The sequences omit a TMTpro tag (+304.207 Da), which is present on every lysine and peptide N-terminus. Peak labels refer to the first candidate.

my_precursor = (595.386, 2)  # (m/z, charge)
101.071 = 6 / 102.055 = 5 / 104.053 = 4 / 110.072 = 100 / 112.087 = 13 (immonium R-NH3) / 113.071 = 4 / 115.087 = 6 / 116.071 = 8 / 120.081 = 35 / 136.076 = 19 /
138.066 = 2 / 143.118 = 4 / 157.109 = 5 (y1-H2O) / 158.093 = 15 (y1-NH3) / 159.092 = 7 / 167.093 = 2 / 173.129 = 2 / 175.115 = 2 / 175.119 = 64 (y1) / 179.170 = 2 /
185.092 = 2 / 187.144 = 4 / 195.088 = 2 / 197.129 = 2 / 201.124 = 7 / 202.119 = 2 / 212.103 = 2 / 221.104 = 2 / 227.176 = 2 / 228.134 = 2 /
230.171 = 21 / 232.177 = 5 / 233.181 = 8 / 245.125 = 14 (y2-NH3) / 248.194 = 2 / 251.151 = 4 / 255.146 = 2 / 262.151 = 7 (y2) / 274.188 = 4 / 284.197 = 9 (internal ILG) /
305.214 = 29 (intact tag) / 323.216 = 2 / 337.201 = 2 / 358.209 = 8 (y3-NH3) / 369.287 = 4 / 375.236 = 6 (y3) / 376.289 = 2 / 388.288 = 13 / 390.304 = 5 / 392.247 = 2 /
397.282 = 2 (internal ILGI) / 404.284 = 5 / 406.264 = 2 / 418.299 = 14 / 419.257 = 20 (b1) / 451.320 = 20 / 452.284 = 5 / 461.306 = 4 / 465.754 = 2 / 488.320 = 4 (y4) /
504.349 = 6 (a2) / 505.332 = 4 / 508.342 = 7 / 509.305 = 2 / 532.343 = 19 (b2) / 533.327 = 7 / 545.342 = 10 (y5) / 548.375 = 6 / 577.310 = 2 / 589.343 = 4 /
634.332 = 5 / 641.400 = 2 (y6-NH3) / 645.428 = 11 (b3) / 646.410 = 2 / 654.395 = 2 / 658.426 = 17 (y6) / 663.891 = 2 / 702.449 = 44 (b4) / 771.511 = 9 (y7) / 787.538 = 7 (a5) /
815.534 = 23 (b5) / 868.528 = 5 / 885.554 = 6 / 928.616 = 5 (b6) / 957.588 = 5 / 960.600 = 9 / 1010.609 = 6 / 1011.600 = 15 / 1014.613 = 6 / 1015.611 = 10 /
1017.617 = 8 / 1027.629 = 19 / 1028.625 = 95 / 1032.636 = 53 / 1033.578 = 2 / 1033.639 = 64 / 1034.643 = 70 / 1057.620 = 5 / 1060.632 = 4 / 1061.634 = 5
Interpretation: NILGILSR (very high)
Chemical formula: C47[13C]7H97N13[15N]2O14
Explained intensity: 31%
Backbone bonds with an ion: 7 of 7
Protein match: Protein mono-ADP-ribosyltransferase PARP4 (Parp4, E9PYK3)
Organism: Mus musculus
Precursor neutral mass: 1188.757 Da

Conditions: The origin of the sample is Mus musculus. Recorded for this sample: run type: fraction series; material: liver; fraction: 15. Enzyme: trypsin. The mass spectrometer used was Orbitrap Exploris 480, with HCD as the fragmentation method.